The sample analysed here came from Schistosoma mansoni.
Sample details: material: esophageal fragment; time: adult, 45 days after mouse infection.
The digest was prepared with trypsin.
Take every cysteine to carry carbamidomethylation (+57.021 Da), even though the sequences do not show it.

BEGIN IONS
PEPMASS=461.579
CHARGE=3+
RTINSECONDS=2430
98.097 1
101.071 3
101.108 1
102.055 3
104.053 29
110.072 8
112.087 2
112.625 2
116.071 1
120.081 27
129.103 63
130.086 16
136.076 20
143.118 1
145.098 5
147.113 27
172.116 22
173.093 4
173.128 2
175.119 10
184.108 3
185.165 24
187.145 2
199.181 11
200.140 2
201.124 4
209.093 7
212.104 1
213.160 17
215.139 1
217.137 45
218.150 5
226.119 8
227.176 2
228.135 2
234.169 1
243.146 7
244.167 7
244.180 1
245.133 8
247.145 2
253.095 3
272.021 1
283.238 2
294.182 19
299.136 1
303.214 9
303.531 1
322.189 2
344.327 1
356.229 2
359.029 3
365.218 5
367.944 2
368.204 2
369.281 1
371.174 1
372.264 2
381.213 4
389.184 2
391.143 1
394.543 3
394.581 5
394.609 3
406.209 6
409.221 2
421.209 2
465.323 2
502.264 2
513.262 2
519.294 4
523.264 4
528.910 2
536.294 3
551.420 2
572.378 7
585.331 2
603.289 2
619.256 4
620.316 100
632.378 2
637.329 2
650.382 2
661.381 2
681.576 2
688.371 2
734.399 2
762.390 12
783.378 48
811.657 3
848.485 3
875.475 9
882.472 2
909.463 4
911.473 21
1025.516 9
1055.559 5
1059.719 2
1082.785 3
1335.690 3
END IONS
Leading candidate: MLINKYPNSFR 99%
Elemental formula: C63H99N17O16S | Matched intensity: 49% | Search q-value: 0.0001 | Protein: guanylate kinase (A0A3Q0KMR2) | Location: 28-38 | Neutral mass: 1381.715 Da | Stretches of unproven order: M1-L2
Ion assignments: y1 at 175.119; y2 at 322.189; y3 at 409.221; y4 at 523.264; y5 at 620.316; y6 at 783.378; y7 at 911.473; y8 at 1025.516; y8++ at 513.262; b2 at 245.133; y5-NH3 at 603.289; a2 at 217.137; int PN-CO at 184.108; int LI-CO at 199.181; int IN-CO at 200.140; int PN at 212.104; int LI at 227.176; int IN at 228.135; int NK at 243.146; int PNS at 299.136; int INK at 356.229; int NKY at 406.209; int INKY at 519.294; Imm-K at 101.108; Imm-M at 104.053; Imm-R-NH3 at 112.087; Imm-F at 120.081; Imm-Y at 136.076